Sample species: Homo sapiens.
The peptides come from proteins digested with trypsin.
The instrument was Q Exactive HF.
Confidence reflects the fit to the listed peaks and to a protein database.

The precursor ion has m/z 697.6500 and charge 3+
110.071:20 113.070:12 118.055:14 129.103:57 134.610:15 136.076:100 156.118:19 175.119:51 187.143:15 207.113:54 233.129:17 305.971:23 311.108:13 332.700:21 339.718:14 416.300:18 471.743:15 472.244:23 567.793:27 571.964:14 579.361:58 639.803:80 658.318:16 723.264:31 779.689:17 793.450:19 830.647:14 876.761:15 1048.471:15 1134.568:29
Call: AYPYM(+15.99)EGEPEDDVYLKR
Est. probability: 90%
PTMs: oxidation on M5
Formula: C93H135N21O32S
Matched intensity: 49%
Backbone bonds with an ion: 6 of 16
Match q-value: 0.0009
From protein: Large ribosomal subunit protein uL1m (MRPL1, Q9BYD6)
Measured neutral mass: 2089.928 Da
Assigned peaks: y1 +R 175.12 | y3 +LK 416.30 | y4 +Y 579.36 | y5²⁺ +V 339.72 | y6 +D 793.45 | y9 +PED 1134.57 | y9²⁺ 567.79 | a2 207.11 | int YM(+15.99) 311.11 | int PYM(+15.99)EGE 723.26 | Y immonium 136.08